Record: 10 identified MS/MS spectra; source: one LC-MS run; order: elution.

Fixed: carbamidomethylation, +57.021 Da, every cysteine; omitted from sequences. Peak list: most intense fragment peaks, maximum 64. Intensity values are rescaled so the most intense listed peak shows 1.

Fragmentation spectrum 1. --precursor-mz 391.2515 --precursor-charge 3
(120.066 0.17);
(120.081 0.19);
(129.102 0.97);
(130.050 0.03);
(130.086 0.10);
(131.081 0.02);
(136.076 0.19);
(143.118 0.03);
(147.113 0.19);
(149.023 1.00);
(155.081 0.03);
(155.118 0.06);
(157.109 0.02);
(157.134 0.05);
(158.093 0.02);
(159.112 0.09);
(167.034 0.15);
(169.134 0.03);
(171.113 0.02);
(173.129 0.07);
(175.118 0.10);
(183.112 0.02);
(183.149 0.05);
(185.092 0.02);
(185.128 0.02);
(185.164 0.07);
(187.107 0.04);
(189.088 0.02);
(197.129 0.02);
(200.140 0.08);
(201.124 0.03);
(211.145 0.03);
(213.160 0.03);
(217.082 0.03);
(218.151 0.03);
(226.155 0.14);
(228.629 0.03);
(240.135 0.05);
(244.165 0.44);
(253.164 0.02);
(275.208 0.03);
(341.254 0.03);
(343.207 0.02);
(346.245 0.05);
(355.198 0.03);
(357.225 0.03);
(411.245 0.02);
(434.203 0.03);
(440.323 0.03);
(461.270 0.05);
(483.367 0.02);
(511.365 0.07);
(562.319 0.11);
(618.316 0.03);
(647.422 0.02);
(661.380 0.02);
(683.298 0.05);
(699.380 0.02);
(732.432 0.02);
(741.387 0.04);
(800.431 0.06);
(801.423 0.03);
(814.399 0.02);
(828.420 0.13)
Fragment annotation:
147.11	y1
275.21	y2
346.25	y3
461.27	y4
562.32	y5
661.38	y6
732.43	y7
341.25	b3
440.32	b4
511.37	b5
129.10	y1-H2O
130.09	y1-NH3
211.15	b2-NH3
483.37	a5
Match: KVIVAVTDAKK [0.90]
Mods: none
Backbone bonds with an ion: 8 of 10
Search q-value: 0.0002

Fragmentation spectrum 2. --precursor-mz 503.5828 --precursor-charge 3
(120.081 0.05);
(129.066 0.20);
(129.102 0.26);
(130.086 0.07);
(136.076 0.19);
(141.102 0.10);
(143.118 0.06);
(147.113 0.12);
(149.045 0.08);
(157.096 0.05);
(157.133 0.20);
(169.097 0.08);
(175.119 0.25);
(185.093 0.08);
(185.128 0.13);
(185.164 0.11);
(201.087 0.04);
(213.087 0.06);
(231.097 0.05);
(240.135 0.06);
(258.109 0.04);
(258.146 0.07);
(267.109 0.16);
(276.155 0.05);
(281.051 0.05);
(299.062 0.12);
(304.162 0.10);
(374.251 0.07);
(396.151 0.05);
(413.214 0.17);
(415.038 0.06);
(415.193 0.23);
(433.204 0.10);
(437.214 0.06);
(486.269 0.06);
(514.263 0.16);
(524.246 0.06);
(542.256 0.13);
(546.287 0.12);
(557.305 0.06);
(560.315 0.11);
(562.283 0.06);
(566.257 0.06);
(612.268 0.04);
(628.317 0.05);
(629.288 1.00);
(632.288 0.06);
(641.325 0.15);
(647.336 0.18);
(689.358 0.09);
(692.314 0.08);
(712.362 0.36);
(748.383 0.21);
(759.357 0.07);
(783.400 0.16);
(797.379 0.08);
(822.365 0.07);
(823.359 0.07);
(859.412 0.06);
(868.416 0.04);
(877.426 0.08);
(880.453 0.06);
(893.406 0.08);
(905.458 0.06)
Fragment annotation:
147.11	y1
276.16	y2
413.21	y3
542.26	y4
641.33	y5
712.36	y6
783.40	y7
880.45	y8
415.19	b3
514.26	b4
629.29	b5
797.38	b7
868.42	b8
129.10	y1-H2O
130.09	y1-NH3
258.15	y2-H2O
524.25	y4-H2O
612.27	b5-NH3
486.27	a4
240.14	int PAA
396.15	int EHE
437.21	int AVEH
Match: REEVDPAAVEHEK [0.99]
Mods: none
Backbone bonds with an ion: 10 of 12
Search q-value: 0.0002

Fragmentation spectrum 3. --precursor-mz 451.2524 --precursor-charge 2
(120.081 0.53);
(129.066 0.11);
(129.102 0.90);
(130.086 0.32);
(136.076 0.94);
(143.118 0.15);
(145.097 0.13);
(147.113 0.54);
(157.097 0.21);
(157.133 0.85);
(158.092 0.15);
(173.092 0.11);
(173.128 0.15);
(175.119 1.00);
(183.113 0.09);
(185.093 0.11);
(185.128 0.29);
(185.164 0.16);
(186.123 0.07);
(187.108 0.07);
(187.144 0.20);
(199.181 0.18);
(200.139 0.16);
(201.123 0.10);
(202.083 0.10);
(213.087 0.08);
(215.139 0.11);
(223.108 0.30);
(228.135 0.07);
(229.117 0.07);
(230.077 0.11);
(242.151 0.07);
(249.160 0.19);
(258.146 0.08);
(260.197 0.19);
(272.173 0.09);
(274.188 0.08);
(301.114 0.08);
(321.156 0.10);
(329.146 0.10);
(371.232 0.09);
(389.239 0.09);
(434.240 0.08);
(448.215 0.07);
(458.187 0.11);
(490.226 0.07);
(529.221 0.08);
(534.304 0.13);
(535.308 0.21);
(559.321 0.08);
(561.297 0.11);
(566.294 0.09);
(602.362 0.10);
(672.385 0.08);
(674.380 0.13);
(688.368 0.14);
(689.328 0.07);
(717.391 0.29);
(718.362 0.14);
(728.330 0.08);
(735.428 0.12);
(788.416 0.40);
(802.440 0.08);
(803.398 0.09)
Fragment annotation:
147.11	y1
260.20	y2
389.24	y3
788.42	y7
185.13	b2
129.10	y1-H2O
130.09	y1-NH3
371.23	y3-H2O
157.13	a2
301.11	int ADN
329.15	int DNV
458.19	int DNVE
Match: IADNVEIK [0.95]
Mods: none
Backbone bonds with an ion: 5 of 7
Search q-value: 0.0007

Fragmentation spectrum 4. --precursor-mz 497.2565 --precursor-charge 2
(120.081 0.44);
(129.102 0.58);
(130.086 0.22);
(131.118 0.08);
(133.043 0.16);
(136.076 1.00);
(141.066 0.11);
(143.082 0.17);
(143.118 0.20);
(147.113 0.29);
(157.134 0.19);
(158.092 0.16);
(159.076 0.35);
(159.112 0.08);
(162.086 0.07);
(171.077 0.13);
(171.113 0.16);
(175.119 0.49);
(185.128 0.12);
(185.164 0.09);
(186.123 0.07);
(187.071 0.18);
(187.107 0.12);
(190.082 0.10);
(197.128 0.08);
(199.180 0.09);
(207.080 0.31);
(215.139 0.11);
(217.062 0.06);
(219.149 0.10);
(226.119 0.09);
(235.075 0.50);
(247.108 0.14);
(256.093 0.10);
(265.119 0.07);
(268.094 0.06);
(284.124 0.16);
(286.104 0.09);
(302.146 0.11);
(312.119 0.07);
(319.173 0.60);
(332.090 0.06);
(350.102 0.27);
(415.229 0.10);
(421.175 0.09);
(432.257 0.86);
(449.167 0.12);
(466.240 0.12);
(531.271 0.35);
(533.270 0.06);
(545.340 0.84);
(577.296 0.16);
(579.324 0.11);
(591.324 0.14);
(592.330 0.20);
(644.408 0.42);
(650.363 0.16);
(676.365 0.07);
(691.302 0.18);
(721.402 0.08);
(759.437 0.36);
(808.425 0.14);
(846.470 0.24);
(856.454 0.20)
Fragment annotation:
175.12	y1
319.17	y3
432.26	y4
545.34	y5
644.41	y6
759.44	y7
846.47	y8
235.08	b2
350.10	b3
449.17	b4
158.09	y1-NH3
302.15	y3-NH3
415.23	y4-NH3
171.08	b2-CH4SO
217.06	b2-H2O
286.10	b3-CH4SO
332.09	b3-H2O
207.08	a2
421.18	a4
143.12	int IG-CO
171.11	int IG
Match: M(+15.99)SDVIIGSR [0.99]
Mods: oxidation on M1
Backbone bonds with an ion: 7 of 8
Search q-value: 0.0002

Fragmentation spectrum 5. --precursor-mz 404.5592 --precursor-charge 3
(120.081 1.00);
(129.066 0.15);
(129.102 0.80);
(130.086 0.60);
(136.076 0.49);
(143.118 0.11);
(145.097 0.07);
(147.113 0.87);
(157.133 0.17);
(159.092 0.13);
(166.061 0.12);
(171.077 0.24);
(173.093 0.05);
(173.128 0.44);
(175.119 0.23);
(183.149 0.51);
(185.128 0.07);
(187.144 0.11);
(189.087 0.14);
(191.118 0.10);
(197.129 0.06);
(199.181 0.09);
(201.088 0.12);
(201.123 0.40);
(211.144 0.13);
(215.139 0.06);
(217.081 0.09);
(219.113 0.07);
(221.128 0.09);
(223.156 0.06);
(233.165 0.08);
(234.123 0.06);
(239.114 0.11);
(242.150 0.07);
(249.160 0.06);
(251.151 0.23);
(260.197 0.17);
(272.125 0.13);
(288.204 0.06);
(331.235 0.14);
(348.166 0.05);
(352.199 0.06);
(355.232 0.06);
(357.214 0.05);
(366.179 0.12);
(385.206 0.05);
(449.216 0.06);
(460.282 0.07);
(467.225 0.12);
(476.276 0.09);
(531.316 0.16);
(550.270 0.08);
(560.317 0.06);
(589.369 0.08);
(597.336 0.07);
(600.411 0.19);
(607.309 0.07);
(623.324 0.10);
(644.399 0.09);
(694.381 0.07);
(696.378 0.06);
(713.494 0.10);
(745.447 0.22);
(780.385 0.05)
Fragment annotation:
147.11	y1
260.20	y2
331.24	y3
460.28	y4
531.32	y5
644.40	y6
745.45	y7
217.08	b2
467.23	b4
129.10	y1-H2O
130.09	y1-NH3
449.22	b4-H2O
550.27	b5-H2O
189.09	a2
272.13	int AEA
352.20	int IHT
366.18	int DIH
385.21	int LAEA
Match: TDIHTLAEAIK [0.99]
Mods: none
Backbone bonds with an ion: 8 of 10
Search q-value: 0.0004

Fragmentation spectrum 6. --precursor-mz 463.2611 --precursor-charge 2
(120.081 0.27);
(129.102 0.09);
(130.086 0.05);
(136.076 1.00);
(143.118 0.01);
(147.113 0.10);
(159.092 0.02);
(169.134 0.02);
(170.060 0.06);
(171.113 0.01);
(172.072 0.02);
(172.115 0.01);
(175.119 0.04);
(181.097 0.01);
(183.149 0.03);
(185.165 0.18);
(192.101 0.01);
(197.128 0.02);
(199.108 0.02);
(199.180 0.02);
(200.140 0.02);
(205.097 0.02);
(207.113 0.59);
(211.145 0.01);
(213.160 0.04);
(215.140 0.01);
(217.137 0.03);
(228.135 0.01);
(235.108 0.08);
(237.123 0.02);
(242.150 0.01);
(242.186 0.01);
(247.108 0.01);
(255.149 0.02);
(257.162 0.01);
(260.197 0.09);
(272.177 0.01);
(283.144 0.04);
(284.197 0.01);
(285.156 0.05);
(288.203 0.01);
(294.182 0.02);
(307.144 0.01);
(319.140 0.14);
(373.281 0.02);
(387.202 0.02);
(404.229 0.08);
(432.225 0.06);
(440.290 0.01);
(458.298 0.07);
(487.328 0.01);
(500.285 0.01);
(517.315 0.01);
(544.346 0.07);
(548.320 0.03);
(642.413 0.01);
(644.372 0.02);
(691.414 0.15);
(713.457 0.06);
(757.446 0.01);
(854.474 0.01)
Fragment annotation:
147.11	y1
260.20	y2
373.28	y3
487.33	y4
544.35	y5
691.41	y6
854.47	y7
235.11	b2
129.10	y1-H2O
130.09	y1-NH3
242.19	y2-H2O
207.11	a2
172.07	int GN
200.14	int NI-CO
205.10	int FG
228.14	int NI
285.16	int GNI
319.14	int FGN
432.23	int FGNI
120.08	imm(F)
136.08	imm(Y)
Match: AYFGNIIK [0.99]
Mods: none
Backbone bonds with an ion: 7 of 7
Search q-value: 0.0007

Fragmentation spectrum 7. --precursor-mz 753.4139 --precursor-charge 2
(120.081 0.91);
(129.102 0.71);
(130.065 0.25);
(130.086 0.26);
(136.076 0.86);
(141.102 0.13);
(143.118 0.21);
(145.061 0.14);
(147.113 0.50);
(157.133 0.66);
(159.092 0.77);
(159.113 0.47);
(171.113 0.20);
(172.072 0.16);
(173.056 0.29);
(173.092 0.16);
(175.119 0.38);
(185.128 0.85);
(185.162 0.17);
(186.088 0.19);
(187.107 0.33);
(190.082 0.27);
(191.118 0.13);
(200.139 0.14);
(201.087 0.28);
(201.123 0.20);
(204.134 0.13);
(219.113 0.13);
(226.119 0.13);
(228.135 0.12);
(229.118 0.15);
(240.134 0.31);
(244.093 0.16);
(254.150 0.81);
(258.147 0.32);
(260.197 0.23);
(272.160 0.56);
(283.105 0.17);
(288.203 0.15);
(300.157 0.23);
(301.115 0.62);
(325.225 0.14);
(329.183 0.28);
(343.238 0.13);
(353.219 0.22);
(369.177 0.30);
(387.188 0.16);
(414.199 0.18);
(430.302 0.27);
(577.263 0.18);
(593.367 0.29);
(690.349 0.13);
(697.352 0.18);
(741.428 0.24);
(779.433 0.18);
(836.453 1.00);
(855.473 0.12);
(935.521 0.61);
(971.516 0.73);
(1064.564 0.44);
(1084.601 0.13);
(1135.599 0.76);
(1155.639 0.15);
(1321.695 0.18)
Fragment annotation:
147.11	y1
260.20	y2
430.30	y4
593.37	y5
779.43	y7
836.45	y8
935.52	y9
1064.56	y10
1135.60	y11
1321.70	y13
185.13	b2
272.16	b3
129.10	y1-H2O
130.09	y1-NH3
254.15	b3-H2O
353.22	b4-H2O
157.13	a2
143.12	int VA-CO
159.11	int SV-CO
171.11	int VA
173.09	int AE-CO
187.11	int SV
201.09	int AE
201.12	int EV-CO
229.12	int EV
240.13	int ASV-H2O
244.09	int GGE
258.15	int ASV
300.16	int VAE
329.18	int ASVA
387.19	int SVAE
136.08	imm(Y)
Match: IASVAEVGGEYGLLK [0.99]
Mods: none
Backbone bonds with an ion: 11 of 14
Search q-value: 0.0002

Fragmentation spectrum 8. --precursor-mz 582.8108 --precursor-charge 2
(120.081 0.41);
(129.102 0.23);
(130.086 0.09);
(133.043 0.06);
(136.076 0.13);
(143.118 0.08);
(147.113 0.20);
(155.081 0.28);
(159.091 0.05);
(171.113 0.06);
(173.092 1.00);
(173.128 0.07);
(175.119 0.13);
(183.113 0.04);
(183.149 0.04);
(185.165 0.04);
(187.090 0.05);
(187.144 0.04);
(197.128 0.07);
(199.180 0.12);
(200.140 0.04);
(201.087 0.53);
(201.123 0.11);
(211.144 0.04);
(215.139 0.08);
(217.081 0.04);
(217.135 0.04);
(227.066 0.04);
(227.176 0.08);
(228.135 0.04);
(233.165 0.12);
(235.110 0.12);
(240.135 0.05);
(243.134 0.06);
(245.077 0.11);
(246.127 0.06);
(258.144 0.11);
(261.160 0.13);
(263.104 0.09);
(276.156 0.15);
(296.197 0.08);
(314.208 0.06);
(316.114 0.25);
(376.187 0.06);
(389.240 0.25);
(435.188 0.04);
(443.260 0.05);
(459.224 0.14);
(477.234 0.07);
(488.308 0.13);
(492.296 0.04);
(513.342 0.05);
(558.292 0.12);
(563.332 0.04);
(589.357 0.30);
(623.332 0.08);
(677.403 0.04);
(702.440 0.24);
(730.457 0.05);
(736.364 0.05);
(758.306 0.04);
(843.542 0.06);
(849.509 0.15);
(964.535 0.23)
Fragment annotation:
147.11	y1
276.16	y2
389.24	y3
488.31	y4
589.36	y5
702.44	y6
849.51	y7
964.54	y8
201.09	b2
316.11	b3
129.10	y1-H2O
130.09	y1-NH3
258.14	y2-H2O
173.09	a2
173.13	int TV-CO
183.11	int TV-H2O
187.14	int LT-CO
197.13	int LT-H2O
201.12	int TV
215.14	int LT
217.08	int ED-CO
227.07	int ED-H2O
233.17	int FL-CO
235.11	int DF-CO
243.13	int LE
245.08	int ED
261.16	int FL
263.10	int DF
296.20	int LTV-H2O
314.21	int LTV
376.19	int DFL
477.23	int DFLT
120.08	imm(F)
Match: AEDFLTVLEK [0.99]
Mods: none
Backbone bonds with an ion: 8 of 9
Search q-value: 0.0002

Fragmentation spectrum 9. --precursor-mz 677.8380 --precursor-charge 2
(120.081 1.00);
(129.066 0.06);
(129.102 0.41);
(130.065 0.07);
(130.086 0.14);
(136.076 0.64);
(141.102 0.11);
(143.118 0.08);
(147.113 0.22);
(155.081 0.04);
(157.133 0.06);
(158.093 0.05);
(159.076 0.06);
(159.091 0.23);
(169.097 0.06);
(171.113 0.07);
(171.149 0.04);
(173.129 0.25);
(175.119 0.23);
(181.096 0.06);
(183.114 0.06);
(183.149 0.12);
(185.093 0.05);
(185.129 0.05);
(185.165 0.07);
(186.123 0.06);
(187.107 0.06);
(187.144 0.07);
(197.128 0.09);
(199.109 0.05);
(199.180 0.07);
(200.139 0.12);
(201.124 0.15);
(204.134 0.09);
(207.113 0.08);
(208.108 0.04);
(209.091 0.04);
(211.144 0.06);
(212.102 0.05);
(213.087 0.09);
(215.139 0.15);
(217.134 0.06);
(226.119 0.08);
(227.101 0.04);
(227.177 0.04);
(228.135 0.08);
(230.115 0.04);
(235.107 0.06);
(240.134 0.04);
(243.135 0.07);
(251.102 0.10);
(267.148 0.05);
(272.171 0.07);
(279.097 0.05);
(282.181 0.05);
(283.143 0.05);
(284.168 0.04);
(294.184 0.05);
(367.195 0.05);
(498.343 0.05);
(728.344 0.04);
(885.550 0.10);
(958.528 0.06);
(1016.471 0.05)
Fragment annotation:
147.11	y1
294.18	y2
1016.47	y8
226.12	b2
129.10	y1-H2O
130.09	y1-NH3
208.11	b2-H2O
209.09	b2-NH3
120.08	imm(F)
136.08	imm(Y)
Match: QPIPDFAEYFK [0.90]
Mods: none
Backbone bonds with an ion: 4 of 10
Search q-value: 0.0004

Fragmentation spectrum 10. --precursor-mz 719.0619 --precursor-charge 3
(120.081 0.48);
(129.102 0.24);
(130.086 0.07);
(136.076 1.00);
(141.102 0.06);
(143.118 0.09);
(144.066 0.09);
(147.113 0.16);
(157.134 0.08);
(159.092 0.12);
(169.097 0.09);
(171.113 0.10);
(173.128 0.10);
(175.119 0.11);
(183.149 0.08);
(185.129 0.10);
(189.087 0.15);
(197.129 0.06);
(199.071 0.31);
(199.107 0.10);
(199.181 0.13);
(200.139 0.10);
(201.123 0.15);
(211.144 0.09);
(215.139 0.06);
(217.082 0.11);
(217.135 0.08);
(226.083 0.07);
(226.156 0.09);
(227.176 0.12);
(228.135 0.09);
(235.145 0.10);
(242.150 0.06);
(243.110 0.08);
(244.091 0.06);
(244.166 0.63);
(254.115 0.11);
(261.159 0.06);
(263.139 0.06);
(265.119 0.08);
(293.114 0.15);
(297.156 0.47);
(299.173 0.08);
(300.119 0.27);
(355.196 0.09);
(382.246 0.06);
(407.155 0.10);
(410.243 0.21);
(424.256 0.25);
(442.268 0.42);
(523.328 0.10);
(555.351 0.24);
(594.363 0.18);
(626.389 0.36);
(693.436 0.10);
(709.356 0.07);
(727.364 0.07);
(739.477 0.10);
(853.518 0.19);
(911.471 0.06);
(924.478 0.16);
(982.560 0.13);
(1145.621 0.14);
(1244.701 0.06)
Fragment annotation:
147.11	y1
244.17	y2
442.27	y4
555.35	y5
626.39	y6
739.48	y7
853.52	y8
982.56	y9
1145.62	y10
1244.70	y11
217.08	b2
727.36	b7
129.10	y1-H2O
130.09	y1-NH3
226.16	y2-H2O
424.26	y4-H2O
199.07	b2-H2O
300.12	b3-H2O
709.36	b7-H2O
189.09	a2
141.10	int PA-CO
143.12	int AV-CO
157.13	int LA-CO
169.10	int PA
171.11	int AV
183.15	int LP-CO
185.13	int LA
199.11	int TP
199.18	int IL-CO
200.14	int NL-CO
211.14	int LP
226.08	int EN-H2O
227.18	int IL
228.14	int NL
235.15	int VY-CO
242.15	int QI
244.09	int EN
263.14	int VY
265.12	int YE-CO
293.11	int YE
297.16	int PAQ
299.17	int NLA
407.16	int YEN
410.24	int PAQI
523.33	int PAQIL
594.36	int PAQILA
136.08	imm(Y)
Match: DTTPAQILAVYENLALPTPK [0.99]
Mods: none
Backbone bonds with an ion: 12 of 19
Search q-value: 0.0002

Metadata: The peptides result from digestion with trypsin. The mass spectrometer used was Q Exactive HF, with HCD as the fragmentation method.